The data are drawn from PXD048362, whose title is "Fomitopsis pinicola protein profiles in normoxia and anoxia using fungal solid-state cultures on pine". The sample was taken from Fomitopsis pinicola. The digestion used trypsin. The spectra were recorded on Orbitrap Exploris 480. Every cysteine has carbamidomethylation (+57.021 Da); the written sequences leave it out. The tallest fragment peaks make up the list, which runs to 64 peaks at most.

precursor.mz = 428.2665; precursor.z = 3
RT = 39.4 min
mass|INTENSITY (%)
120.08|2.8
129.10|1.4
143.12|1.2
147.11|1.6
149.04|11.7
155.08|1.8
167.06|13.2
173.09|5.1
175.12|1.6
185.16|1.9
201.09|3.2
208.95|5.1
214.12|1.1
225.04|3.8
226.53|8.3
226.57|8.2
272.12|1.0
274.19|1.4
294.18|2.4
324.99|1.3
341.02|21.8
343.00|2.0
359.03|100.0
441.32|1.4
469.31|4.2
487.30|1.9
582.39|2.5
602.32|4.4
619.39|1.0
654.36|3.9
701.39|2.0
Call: KGAVIIVDNVVR, probability 90%
PTMs: none
Chemical formula: C57H103N17O16
Calculated mass: 1281.7769 Da
Precursor error: +0.6 ppm
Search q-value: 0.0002
Neutral mass: 1281.778 Da
Interpreted peaks: y1 = 175.12, y2 = 274.19, y4 = 487.30, y5 = 602.32, y6 = 701.39, b5 = 469.31, b6 = 582.39, b3-H2O(2+) = 120.08, a5 = 441.32